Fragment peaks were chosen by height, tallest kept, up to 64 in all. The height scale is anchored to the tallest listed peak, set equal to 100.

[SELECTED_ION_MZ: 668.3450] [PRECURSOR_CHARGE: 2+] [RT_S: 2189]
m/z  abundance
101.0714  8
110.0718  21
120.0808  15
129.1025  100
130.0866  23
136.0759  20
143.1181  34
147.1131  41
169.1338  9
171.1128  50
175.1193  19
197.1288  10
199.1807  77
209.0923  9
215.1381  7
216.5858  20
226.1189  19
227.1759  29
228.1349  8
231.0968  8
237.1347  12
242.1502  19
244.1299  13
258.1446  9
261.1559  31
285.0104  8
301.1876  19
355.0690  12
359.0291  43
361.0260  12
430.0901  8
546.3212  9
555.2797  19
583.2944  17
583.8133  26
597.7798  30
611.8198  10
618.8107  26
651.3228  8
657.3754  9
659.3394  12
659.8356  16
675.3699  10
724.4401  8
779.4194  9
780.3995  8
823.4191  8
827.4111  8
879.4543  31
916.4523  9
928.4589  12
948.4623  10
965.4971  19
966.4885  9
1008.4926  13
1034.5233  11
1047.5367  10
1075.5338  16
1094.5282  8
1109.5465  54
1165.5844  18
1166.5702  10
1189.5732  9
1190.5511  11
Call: VAAEWRNTFNK, 0.99
PTMs: none
Formula: C60H90N18O17
Calculated mass: 1334.6731 Da
Share of listed intensity explained: 43%
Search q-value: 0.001
Protein's organism: Mus musculus
Residues the ladder does not order: R6-N7
Assignments: 120.0808 imm F; 129.1025 y1-H2O; 130.0866 y1-NH3; 143.1181 a2; 147.1131 y1; 171.1128 b2; 242.1502 b3; 244.1299 y2-NH3; 261.1559 y2; 583.2944 y9++; 618.8107 y10++; 659.3394 prec-H2O++; 659.8356 prec-NH3++; 779.4194 y6; 827.4111 b7; 928.4589 b8; 948.4623 y7-NH3; 965.4971 y7; 1047.5367 a9; 1075.5338 b9; 1094.5282 y8; 1165.5844 y9; 1189.5732 b10

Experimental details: The sample was obtained from Mus musculus. Sample details: strain: NRAS-mutated mouse melanoma cells; material: cultured melanoma cells; medium: HAM F-12 with 10% fetal bovine serum; extract: anti-ARAF immunoprecipitation, on-bead tryptic digest. Protein digestion was performed with trypsin. The spectra come from Q Exactive HF-X, and fragmentation was by HCD.